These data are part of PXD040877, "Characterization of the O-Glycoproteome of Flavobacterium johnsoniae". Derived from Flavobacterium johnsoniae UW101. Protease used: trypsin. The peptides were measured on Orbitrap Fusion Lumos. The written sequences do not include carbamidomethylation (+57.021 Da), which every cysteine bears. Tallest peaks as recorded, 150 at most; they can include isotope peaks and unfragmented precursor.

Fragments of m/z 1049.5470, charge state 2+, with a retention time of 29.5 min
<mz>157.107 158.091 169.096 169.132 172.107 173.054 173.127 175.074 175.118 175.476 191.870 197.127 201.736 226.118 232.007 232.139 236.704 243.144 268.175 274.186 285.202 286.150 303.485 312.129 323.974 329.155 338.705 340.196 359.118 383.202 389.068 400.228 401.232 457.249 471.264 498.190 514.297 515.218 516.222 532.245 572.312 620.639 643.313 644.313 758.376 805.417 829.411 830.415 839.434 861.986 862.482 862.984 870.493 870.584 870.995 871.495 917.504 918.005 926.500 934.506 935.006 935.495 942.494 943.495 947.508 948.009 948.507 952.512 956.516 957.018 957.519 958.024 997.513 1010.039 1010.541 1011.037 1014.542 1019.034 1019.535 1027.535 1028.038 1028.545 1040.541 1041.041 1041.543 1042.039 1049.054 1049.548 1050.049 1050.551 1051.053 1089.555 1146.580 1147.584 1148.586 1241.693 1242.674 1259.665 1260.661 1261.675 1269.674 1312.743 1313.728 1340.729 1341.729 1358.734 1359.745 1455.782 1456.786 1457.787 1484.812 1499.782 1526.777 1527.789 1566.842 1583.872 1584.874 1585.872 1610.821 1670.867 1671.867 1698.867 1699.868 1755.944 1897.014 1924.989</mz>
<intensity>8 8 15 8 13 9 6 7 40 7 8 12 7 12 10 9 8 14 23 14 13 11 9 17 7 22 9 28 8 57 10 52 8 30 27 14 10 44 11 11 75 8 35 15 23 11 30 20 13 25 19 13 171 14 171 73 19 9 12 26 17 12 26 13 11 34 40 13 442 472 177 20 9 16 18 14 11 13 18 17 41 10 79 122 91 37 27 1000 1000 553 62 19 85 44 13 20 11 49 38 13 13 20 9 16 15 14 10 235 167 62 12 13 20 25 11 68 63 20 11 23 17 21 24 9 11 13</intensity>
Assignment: ADGN(+0.98)RKPVIGFIAGETAPAGR, 99%
Calculated monoisotopic mass: 2097.0967 Da | Precursor mass error: -8.2 ppm | Explained intensity: 91% | Cleavages seen: 16 of 20 | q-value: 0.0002 | Protein's organism: Flavobacterium johnsoniae
Matched peaks:
* 1049.548 = precursor++
* 1050.049 = precursor++ iso1
* 1050.551 = precursor++ iso2
* 957.018 = y19++ iso1
* 956.516 = y19++
* 1455.782 = y15
* 957.519 = y19++ iso2
* 870.493 = y17++
* 870.995 = y17++ iso1
* 1456.786 = y15 iso1
* 1041.041 = precursor-NH3++
* 1041.543 = precursor-NH3++ iso1
* 1146.580 = y12
* 1040.541 = precursor-H2O++
* 572.312 = y6
* 871.495 = y17++ iso2
* 1583.872 = y16
* 1584.874 = y16 iso1
* 1051.053 = precursor++ iso3
* 1457.787 = y15 iso2
* 383.202 = y4-NH3
* 400.228 = y4
* 1259.665 = y13
* 515.218 = b5
* 1147.584 = y12 iso1
* 175.118 = y1
* 948.507 = y19-NH3++ iso1
* 1260.661 = y13 iso1
* 1042.039 = precursor-NH3++ iso2
* 643.313 = b6
* 948.009 = y19-NH3++
* 829.411 = y9
* 457.249 = int(GN(+0.98)RK)
* 471.264 = y5
* 942.494 = y10
* 934.506 = b9-H2O
* 861.986 = y17-NH3++
* 1527.789 = b15 iso1
* 1699.868 = b17 iso1
* 1670.867 = a17
* 758.376 = y8
* 329.155 = int(GN(+0.98)R)
* 1698.867 = b17
* 958.024 = y19++ iso3
* 1585.872 = y16 iso2
* 1526.777 = b15
* 830.415 = y9 iso1
* 862.482 = y17-NH3++ iso1
* 1089.555 = y11
* 1671.867 = a17 iso1
* 1340.729 = b13
* 169.096 = int(AP)
* 1341.729 = b13 iso1
* 644.313 = b6 iso1
* 1358.734 = y14
* 498.190 = b5-NH3
* 1261.675 = y13 iso2
* 285.202 = int(RK)
* 1148.586 = y12 iso2
* 839.434 = b8
* 862.984 = y17-NH3++ iso2
* 952.512 = b9
* 943.495 = y10 iso1
* 935.495 = b9-NH3
* 197.127 = int(PV)
* 226.118 = int(PAG)
* 286.150 = y3-NH3
* 1566.842 = y16-NH3
* 805.417 = b16-H2O++
* 516.222 = b5 iso1
* 947.508 = y19-H2O++
* 1359.745 = y14 iso1
* 514.297 = int(PVIGF)
* 232.139 = y2
* 173.054 = int(DG)
* 359.118 = b4
* 401.232 = y4 iso1
* 158.091 = y1-NH3
* 157.107 = y1-H2O
* 169.132 = int(PV-CO)